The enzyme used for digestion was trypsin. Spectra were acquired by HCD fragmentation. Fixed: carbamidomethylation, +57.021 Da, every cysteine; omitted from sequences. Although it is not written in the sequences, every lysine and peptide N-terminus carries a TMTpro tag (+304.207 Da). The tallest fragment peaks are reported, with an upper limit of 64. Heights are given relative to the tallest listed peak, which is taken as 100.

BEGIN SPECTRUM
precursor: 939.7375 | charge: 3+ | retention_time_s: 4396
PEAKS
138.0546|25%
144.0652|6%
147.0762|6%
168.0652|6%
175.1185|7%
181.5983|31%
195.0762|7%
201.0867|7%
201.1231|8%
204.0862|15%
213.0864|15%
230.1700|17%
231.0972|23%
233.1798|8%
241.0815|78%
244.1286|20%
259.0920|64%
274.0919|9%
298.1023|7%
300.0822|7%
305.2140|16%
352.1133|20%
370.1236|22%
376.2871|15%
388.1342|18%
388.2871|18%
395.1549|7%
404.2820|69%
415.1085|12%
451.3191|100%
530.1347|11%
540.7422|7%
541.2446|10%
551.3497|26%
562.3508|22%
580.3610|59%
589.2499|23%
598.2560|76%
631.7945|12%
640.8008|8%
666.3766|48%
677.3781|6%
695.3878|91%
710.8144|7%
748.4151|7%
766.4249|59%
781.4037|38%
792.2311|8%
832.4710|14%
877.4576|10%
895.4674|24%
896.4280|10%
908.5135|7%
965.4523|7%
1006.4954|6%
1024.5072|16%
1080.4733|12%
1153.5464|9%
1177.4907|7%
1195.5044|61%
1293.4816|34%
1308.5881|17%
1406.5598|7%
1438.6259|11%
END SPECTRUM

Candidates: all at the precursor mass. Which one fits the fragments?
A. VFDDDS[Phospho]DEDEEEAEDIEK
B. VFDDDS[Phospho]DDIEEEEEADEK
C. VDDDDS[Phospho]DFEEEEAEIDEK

Choice B (VFDDDS[Phospho]DDIEEEEEADEK).

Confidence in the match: 0.99
Marked peaks:
- internal-EA, 201.0867
- internal-EE-CO, 231.0972
- internal-EE-H2O, 241.0815
- internal-EE, 259.0920
- intact tag, 305.2140
- internal-EEE-H2O, 370.1236
- a1, 376.2871
- internal-EEE, 388.1342
- b1, 404.2820
- y1, 451.3191
- b2, 551.3497
- y2-H2O, 562.3508
- y2, 580.3610
- b3, 666.3766
- y3-H2O, 677.3781
- y3, 695.3878
- y4-H2O, 748.4151
- y4, 766.4249
- b4, 781.4037
- y5-H2O, 877.4576
- y5, 895.4674
- b5, 896.4280
- b6-H3PO4, 965.4523
- y6-H2O, 1006.4954
- y6, 1024.5072
- b7-H3PO4, 1080.4733
- y7, 1153.5464
- b8-H3PO4, 1195.5044
- b8, 1293.4816
- b9-H3PO4, 1308.5881
- b9, 1406.5598